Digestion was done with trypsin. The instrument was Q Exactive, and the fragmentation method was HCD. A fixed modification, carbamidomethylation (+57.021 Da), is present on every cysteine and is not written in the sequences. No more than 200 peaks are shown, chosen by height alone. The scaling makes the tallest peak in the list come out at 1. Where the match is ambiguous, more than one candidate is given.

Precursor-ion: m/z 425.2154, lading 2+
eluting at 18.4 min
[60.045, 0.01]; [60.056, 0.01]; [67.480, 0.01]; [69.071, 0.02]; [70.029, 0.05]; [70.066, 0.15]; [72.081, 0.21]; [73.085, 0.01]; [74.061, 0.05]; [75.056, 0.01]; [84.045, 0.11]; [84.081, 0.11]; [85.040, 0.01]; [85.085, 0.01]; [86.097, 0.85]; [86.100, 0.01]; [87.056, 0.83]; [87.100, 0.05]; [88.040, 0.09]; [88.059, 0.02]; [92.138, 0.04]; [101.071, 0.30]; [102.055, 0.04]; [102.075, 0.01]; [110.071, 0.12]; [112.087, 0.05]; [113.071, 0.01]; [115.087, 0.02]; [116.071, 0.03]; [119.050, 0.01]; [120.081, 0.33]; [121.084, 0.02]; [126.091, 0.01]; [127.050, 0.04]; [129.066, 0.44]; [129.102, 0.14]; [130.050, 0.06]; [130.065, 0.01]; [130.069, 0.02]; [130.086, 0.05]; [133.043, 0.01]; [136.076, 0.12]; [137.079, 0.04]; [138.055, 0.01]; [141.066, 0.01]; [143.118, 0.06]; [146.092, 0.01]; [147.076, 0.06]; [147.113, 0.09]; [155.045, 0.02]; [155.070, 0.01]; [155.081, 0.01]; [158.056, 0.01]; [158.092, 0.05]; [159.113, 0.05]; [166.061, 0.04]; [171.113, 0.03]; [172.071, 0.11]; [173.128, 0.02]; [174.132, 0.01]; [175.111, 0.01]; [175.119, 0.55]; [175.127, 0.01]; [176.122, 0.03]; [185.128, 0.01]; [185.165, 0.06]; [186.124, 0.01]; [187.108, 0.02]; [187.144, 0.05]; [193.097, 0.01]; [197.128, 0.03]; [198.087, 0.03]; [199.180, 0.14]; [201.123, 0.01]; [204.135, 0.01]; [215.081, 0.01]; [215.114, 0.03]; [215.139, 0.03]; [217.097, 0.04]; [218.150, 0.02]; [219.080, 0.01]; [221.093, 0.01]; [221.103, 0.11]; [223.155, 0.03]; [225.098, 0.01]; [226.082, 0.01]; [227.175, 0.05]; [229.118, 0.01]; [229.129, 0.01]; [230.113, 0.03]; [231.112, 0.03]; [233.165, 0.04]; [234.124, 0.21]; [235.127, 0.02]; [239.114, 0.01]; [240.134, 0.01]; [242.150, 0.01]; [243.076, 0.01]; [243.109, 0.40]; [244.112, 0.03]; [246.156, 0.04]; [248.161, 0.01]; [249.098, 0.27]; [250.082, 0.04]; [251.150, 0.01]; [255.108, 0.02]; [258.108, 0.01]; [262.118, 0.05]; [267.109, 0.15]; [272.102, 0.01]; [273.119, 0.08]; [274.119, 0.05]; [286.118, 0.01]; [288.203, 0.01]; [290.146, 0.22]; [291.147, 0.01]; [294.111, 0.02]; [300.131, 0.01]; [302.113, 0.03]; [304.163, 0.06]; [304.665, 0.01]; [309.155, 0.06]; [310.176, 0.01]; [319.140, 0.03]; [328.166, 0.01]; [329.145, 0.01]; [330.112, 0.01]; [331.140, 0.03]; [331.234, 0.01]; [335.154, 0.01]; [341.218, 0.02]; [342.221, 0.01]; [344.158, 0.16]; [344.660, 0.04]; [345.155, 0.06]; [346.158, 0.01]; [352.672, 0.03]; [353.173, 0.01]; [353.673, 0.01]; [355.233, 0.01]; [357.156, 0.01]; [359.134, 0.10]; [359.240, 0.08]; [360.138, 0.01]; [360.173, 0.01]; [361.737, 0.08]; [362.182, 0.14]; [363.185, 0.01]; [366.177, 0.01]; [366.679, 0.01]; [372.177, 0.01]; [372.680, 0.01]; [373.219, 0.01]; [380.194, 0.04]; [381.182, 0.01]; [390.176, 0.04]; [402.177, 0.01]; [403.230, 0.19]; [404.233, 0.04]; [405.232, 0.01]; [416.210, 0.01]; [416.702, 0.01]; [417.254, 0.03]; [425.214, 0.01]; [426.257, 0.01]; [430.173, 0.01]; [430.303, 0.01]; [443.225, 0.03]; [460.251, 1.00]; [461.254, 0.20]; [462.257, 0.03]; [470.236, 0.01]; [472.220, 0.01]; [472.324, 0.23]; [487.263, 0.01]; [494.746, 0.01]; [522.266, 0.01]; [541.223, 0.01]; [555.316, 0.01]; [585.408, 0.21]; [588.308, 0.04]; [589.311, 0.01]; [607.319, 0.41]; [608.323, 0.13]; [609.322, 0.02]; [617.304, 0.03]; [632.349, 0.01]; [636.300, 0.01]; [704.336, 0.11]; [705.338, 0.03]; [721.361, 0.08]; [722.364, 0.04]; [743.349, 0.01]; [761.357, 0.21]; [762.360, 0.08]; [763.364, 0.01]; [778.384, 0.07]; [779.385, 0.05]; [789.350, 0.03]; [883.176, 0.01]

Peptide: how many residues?
It contains 8 residues.

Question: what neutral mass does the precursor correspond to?
Computed: 848.416 Da. Method: (m/z − 1.00728) × 2.

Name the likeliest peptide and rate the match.
AGNFGIDR
Assignment confidence: 99%

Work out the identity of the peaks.
175.119 y1, 290.146 y2, 403.230 y3, 460.251 y4, 607.319 y5, 304.163 y5++, 721.361 y6, 778.384 y7, 129.066 b2, 243.109 b3, 390.176 b4, 158.092 y1-NH3, 273.119 y2-NH3, 443.225 y4-NH3, 704.336 y6-NH3, 352.672 y6-NH3++, 761.357 y7-NH3, 381.182 y7-NH3++, 225.098 b3-H2O, 226.082 b3-NH3, 430.173 b5-NH3, 101.071 a2, 215.114 a3, 362.182 a4, 416.210 precursor-H2O++, 416.702 precursor-NH3++, 425.214 precursor++, 143.118 internal GI-CO, 171.113 internal GI, 172.071 internal GN, 201.123 internal ID-CO, 229.118 internal ID, 234.124 internal NF-CO, 262.118 internal NF, 319.140 internal GNF, 86.097 L/I immonium, 87.056 N immonium, 88.040 D immonium, 112.087 R-NH3 immonium, 120.081 F immonium, 87.100 L/I immonium isotope, 88.059 N immonium isotope, 102.075 a2 isotope, 121.084 F immonium isotope, 176.122 y1 isotope, 235.127 internal NF-CO isotope, 244.112 b3 isotope, 291.147 y2 isotope, 304.665 y5++ isotope, 353.173 y6-NH3++ isotope, 353.673 y6-NH3++ 2nd isotope, 363.185 a4 isotope, 404.233 y3 isotope, 405.232 y3 2nd isotope, 461.254 y4 isotope, 462.257 y4 2nd isotope, 608.323 y5 isotope, 609.322 y5 2nd isotope, 705.338 y6-NH3 isotope, 722.364 y6 isotope, 762.360 y7-NH3 isotope, 763.364 y7-NH3 2nd isotope, 779.385 y7 isotope

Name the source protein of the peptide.
Flagellar hook protein FlgE (Cthe_0474, A3DCN3, Acetivibrio thermocellus), residues 119 to 126.

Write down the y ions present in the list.
y1, y2, y3, y4, y5, y6 and y7.

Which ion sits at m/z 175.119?
For m/z 175.119, the assignment is y1: the last residue (R), charge 1+.